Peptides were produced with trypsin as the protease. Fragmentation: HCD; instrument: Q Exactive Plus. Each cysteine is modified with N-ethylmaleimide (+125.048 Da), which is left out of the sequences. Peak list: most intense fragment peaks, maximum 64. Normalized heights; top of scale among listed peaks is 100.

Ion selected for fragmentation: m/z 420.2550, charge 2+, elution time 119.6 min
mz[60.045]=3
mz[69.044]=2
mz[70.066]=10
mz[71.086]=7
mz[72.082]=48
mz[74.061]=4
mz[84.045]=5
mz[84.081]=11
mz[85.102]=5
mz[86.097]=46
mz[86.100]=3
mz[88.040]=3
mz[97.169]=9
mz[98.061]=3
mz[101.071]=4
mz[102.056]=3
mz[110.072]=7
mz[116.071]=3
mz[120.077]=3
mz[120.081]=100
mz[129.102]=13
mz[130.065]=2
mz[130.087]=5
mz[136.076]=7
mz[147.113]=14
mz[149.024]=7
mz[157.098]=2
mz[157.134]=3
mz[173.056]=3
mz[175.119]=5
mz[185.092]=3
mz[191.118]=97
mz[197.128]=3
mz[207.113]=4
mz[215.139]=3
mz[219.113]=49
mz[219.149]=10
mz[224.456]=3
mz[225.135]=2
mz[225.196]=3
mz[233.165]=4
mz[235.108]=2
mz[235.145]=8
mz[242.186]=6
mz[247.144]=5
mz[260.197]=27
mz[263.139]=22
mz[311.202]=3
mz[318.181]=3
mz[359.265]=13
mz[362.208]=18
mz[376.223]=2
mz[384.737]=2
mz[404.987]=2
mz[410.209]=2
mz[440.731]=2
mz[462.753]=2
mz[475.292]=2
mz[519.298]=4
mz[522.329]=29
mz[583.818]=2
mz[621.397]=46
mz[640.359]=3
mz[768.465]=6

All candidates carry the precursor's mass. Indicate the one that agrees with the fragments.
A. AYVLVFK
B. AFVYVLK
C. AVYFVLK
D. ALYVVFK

B (AFVYVLK).

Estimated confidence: 99%
Explained peaks:
y1 147.11
y2 260.20
y3 359.27
y4 522.33
y5 621.40
y5(2+) 311.20
y6 768.47
y6(2+) 384.74
b2 219.11
b3 318.18
y1-H2O 129.10
y1-NH3 130.09
y2-H2O 242.19
y6-NH3(2+) 376.22
a2 191.12
int(FV-CO) 219.15
int(VY-CO) 235.15
int(FV) 247.14
int(VY) 263.14
int(VYV) 362.21
int(FVY) 410.21
int(VYVL) 475.29
imm(V) 72.08
imm(K-NH3) 84.08
imm(L/I) 86.10
imm(F) 120.08
imm(Y) 136.08